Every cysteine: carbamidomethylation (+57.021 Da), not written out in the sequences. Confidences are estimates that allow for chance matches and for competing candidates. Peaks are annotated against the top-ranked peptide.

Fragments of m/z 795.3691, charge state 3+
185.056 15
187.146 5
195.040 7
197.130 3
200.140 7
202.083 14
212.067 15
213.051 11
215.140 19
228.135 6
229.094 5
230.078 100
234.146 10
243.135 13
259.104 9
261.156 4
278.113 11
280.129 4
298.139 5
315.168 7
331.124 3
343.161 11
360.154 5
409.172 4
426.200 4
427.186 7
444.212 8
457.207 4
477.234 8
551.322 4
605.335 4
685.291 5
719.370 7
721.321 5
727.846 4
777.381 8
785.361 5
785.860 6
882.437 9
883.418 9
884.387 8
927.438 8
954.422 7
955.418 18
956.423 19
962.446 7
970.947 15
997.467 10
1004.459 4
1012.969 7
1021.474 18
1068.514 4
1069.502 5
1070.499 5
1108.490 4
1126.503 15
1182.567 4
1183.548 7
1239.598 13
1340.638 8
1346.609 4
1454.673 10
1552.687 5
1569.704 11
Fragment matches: 187.15 = internal IT-CO | 197.13 = internal IT-H2O | 200.14 = internal NI-CO | 202.08 = a2+ | 212.07 = b2-H2O+ | 213.05 = b2-NH3+ | 215.14 = internal IT | 228.14 = internal NI | 230.08 = b2+ | 234.15 = y2+ | 243.14 = internal LE | 259.10 = internal SGN | 278.11 = internal YN | 315.17 = a3+ | 331.12 = internal DNT | 343.16 = b3+ | 360.15 = internal TSGN | 426.20 = b4-H2O+ | 427.19 = b4-NH3+ | 444.21 = b4+ | 457.21 = internal NIDN | 477.23 = y4+ | 605.34 = y5+ | 685.29 = b7-NH3+ | 719.37 = y6+ | 727.85 = y12++ | 785.36 = y13++ | 785.86 = y13++ 13C | 882.44 = y7+ | 927.44 = y16++ | 954.42 = b17++ | 962.45 = y17-NH3++ | 970.95 = y17++ | 997.47 = y8+ | 1012.97 = y18-NH3++ | 1021.47 = y18++ | 1069.50 = y19-NH3++ | 1108.49 = y9-H2O+ | 1126.50 = y9+ | 1239.60 = y10+ | 1340.64 = y11+ | 1454.67 = y12+ | 1552.69 = y13-NH3+ | 1569.70 = y13+
Candidates:
1. DNITSGNIDNTLEDYNKNESK, 0.99
Modifications: none
Monoisotopic mass: 2383.0775 Da
Precursor error: +3.3 ppm
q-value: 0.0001
Measured neutral mass: 2383.085 Da
Order not shown by the fragments: D1-N2, G6-I8, N18-E19, S20-K21

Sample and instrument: The sample: organism: Plasmodium falciparum; strain: NF54; extract: streptavidin pull-down of biotinylated proteins; method: nanoLC-MS/MS Orbitrap Exploris 480 DDA positive mode. Protein cleavage by trypsin. These are HCD spectra.